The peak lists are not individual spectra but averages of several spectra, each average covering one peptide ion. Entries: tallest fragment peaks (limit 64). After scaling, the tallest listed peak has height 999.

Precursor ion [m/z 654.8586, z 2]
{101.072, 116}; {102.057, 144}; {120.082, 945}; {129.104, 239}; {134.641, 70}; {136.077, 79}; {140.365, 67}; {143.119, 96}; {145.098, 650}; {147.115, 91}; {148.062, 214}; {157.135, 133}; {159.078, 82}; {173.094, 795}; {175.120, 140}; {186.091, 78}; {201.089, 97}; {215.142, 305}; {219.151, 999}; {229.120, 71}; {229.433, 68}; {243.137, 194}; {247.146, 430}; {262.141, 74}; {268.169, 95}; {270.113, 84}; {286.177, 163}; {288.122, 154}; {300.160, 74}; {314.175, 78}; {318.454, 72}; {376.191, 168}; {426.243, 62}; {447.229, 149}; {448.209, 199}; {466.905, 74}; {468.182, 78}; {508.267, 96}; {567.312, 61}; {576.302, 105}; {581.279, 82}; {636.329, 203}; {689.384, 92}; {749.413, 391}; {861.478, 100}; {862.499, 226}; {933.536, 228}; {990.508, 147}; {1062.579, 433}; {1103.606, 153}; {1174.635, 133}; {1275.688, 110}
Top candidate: FVEAILQFWR (0.99)
Mods: none | Elemental formula: C65H93N15O14 | Protein: Probable 9-O-acetyl-N-acetylneuraminic acid deacetylase (nanS, P39370)
Peaks accounted for:
{101.072, 116} "Q immonium"; {102.057, 144} "E immonium"; {120.082, 945} "F immonium"; {129.104, 239} "unknown"; {134.641, 70} "unknown"; {136.077, 79} "unknown"; {140.365, 67} "unknown"; {143.119, 96} "unknown"; {145.098, 650} "unknown"; {147.115, 91} "unknown"; {148.062, 214} "unknown"; {157.135, 133} "unknown"; {159.078, 82} "unknown"; {173.094, 795} "int. EA-CO"; {175.120, 140} "y1"; {186.091, 78} "unknown"; {201.089, 97} "int. EA"; {215.142, 305} "unknown"; {219.151, 999} "a2"; {229.120, 71} "int. VE"; {229.433, 68} "unknown"; {243.137, 194} "unknown"; {247.146, 430} "b2"; {262.141, 74} "unknown"; {268.169, 95} "unknown"; {270.113, 84} "unknown"; {286.177, 163} "unknown"; {288.122, 154} "unknown"; {300.160, 74} "int. VEA"; {314.175, 78} "int. EAI"; {318.454, 72} "unknown"; {376.191, 168} "b3"; {426.243, 62} "unknown"; {447.229, 149} "b4"; {448.209, 199} "unknown"; {466.905, 74} "unknown"; {468.182, 78} "unknown"; {508.267, 96} "y3"; {567.312, 61} "unknown"; {576.302, 105} "unknown"; {581.279, 82} "unknown"; {636.329, 203} "y4"; {689.384, 92} "unknown"; {749.413, 391} "y5"; {861.478, 100} "unknown"; {862.499, 226} "y6"; {933.536, 228} "y7"; {990.508, 147} "unknown"; {1062.579, 433} "y8"; {1103.606, 153} "unknown"; {1174.635, 133} "unknown"; {1275.688, 110} "unknown"

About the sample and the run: Source species: Escherichia coli. Which fragmentation method? HCD.